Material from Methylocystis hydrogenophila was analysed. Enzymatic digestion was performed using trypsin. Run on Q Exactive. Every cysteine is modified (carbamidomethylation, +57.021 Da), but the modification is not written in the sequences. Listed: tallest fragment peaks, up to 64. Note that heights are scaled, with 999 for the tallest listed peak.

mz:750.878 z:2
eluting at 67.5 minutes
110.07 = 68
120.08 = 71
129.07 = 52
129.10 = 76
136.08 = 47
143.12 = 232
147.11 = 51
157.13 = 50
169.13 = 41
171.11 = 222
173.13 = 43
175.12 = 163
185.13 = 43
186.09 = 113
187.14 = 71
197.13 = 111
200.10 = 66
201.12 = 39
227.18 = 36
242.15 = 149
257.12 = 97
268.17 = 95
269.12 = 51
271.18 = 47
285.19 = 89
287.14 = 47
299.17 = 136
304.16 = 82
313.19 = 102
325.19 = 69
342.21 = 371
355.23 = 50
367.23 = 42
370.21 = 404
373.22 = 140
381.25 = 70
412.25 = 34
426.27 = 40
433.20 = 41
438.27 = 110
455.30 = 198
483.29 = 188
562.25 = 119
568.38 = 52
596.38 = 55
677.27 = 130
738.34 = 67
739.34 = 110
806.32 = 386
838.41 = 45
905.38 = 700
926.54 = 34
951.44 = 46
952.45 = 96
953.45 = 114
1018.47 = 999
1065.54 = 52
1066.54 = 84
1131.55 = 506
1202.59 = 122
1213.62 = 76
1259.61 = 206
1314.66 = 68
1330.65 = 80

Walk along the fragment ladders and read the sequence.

Precursor m/z 750.878, charge 2+, neutral mass 1499.741 Da.

y ions, from the C-terminus, starting at water plus a proton (19.018):
y1 175.12: +156.10 = R
y2 304.16: +129.04 = E
y3 433.20: +129.04 = E
y4 562.25: +129.05 = E
y5 677.27: +115.02 = D
y6 806.32: +129.05 = E
y7 905.38: +99.06 = V
y8 1018.47: +113.09 = L/I
y9 1131.55: +113.08 = L/I
y10 1202.59: +71.04 = A
y11 1259.61: +57.02 = G
y12 1330.65: +71.04 = A
Step from the last y ion to MH+: 170.10 = a gap that may be A + V, or G + L/I (this step gives no order)

b series, read from the N-terminus, starting from a proton (1.007):
b2 171.11: +170.10 = a gap that may be A + V, or G + L/I (this step gives no order)
b3 242.15: +71.04 = A
b4 299.17: +57.02 = G
b5 370.21: +71.04 = A
b6 483.29: +113.08 = L/I
b7 596.38: +113.09 = L/I

These steps get as far as [170.10]AGALLVEDEEER, leaving the gaps open. L is written for L/I.

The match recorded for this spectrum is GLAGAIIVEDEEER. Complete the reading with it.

- GL: calculated 170.106, observed 170.10
Calculated mass 1499.747 Da; observed 1499.741 Da.

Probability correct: 0.99
Annotated peaks: 129.07 (AG internal); 143.12 (a2); 157.13 (LA-CO internal); 171.11 (b2); 175.12 (y1); 185.13 (LA internal); 200.10 (AGA internal); 227.18 (II internal); 242.15 (b3); 271.18 (a4); 287.14 (y2-NH3); 299.17 (b4); 304.16 (y2); 313.19 (LAGA internal); 342.21 (a5); 355.23 (GAII internal); 370.21 (b5); 433.20 (y3); 455.30 (a6); 483.29 (b6); 562.25 (y4); 568.38 (a7); 596.38 (b7); 677.27 (y5); 806.32 (y6); 905.38 (y7); 1018.47 (y8); 1131.55 (y9); 1202.59 (y10); 1259.61 (y11); 1330.65 (y12)